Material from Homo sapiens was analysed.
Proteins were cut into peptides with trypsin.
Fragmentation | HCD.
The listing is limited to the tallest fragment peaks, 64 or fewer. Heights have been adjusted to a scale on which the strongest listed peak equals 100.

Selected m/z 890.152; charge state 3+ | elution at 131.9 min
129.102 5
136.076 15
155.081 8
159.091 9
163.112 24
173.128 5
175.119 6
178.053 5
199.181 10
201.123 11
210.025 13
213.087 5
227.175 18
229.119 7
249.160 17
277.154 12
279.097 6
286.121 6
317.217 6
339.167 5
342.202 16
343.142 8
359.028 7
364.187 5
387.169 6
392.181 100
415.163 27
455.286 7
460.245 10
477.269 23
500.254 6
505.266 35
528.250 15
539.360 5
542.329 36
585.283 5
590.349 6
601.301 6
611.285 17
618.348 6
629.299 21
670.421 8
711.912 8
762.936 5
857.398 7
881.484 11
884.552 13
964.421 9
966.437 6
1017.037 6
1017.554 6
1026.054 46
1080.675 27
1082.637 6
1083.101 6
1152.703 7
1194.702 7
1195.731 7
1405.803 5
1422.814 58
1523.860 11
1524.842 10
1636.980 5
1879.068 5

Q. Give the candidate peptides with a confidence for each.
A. LYDILPGMELTPMNPVTLKPQGIK
Assignment confidence: very high
Other contenders: none in contention

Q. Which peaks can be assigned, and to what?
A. [(129.102, "y1-H2O"), (136.076, "imm(Y)"), (155.081, "int PG"), (173.128, "int VT-CO"), (199.181, "int IL-CO"), (201.123, "int VT"), (227.175, "int IL"), (229.119, "int DI"), (249.160, "a2"), (277.154, "b2"), (279.097, "int YD"), (286.121, "int PGM"), (317.217, "y3"), (342.202, "int DIL"), (343.142, "int PMN"), (364.187, "a3"), (392.181, "b3"), (415.163, "int PGME"), (477.269, "a4"), (505.266, "b4"), (528.250, "int PGMEL"), (542.329, "y5"), (618.348, "b5"), (629.299, "int PGMELT"), (670.421, "y6"), (711.912, "y13++"), (884.552, "y8"), (1017.037, "y19-H2O++"), (1026.054, "y19++"), (1080.675, "y10"), (1422.814, "y13"), (1523.860, "y14")]

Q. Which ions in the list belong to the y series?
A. y3, y5, y6, y8, y10, y13, y14 and y19.

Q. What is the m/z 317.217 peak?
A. That's y3 at m/z 317.217, in other words the last 3 residues (GIK), charge 1+.